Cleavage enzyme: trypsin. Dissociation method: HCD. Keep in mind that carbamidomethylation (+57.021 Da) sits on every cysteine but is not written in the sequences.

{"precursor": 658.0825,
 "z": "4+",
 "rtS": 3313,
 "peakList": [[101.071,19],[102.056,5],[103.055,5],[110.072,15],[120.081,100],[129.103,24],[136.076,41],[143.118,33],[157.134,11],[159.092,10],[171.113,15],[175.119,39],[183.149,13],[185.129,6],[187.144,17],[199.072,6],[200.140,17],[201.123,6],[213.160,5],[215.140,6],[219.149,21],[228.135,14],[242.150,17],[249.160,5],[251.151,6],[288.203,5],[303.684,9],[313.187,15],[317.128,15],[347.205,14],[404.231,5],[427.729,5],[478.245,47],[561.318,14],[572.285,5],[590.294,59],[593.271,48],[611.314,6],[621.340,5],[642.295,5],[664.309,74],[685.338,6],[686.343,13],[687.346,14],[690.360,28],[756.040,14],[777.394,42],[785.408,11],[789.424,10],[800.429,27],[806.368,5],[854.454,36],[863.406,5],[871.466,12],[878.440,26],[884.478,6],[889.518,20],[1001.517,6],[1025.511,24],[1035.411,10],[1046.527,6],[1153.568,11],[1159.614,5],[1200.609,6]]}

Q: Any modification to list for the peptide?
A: No, none to report.

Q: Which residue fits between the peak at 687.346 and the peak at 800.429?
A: The residue matching the gap of 113.083 is leucine or isoleucine (L/I), residue mass 113.084.

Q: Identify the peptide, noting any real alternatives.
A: KQFGEPLASNQYLQFTLADMATR, 0.99

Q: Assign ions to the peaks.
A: 175.119 [y1]; 347.205 [y3]; 478.245 [y4]; 593.271 [y5]; 664.309 [y6]; 777.394 [y7]; 878.440 [y8]; 1025.511 [y9]; 1153.568 [y10]; 404.231 [b3]; 590.294 [b5]; 687.346 [b6]; 800.429 [b7]; 871.466 [b8]; 1200.609 [b11]; 572.285 [b5-H2O]; 427.729 [b8-NH3²⁺]; 157.134 [int LA-CO]; 185.129 [int LA]; 187.144 [int TL-CO]; 215.140 [int TL]; 242.150 [int LQ]; 611.314 [int PLASNQ]; 101.071 [imm Q]; 102.056 [imm E]; 120.081 [imm F]; 136.076 [imm Y]

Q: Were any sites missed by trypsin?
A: 1 missed, following K1.

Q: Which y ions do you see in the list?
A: y1, y3, y4, y5, y6, y7, y8, y9 and y10.

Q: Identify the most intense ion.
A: The ion imm F gives the peak at m/z 120.081; it corresponds to the immonium ion of phenylalanine.

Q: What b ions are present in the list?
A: b3, b5, b6, b7, b8 and b11.